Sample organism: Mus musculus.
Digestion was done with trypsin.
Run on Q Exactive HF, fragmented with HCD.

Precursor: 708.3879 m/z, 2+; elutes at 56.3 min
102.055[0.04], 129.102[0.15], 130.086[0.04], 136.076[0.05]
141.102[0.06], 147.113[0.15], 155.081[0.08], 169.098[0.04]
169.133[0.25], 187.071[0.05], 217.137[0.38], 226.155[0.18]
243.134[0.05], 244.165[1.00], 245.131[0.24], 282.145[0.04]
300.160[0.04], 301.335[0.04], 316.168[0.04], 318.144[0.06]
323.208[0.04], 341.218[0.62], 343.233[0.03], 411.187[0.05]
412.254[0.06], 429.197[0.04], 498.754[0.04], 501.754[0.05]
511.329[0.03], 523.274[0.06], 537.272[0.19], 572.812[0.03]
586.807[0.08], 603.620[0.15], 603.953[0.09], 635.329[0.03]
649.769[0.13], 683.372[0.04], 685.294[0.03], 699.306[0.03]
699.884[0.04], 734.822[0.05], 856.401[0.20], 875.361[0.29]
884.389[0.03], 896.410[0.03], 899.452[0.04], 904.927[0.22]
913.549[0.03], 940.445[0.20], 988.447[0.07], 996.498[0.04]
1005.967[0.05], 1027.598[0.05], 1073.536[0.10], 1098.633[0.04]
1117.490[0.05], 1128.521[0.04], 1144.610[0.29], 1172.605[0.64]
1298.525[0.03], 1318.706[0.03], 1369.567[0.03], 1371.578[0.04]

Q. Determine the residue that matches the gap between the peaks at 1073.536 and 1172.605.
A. With a residue mass of 99.068, valine (V) matches the gap of 99.069.

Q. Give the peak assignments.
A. {"147.113": "y1 +K", "244.165": "y2 +P", "343.233": "y3 +V", "913.549": "y8", "1027.598": "y9 +N", "1098.633": "y10 +A", "1318.706": "y12 +GY", "155.081": "b2 +PG", "318.144": "b3 +Y", "501.754": "b9^2", "1073.536": "b10 +A", "537.272": "b10^2", "1172.605": "b11 +V", "586.807": "b11^2", "635.329": "b12^2 +P", "129.102": "y1-H2O", "130.086": "y1-NH3", "226.155": "y2-H2O", "1144.610": "a11", "102.055": "imm E", "136.076": "imm Y"}

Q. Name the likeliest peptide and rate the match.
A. PGYANTLREAVPK 99%

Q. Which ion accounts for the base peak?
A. The peak at m/z 244.165 is y2: the last 2 residues (PK), charge 1+.

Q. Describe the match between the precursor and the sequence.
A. theoretical_mz=708.3857; error=+3.1 ppm.

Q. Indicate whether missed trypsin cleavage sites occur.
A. 1, namely after R8.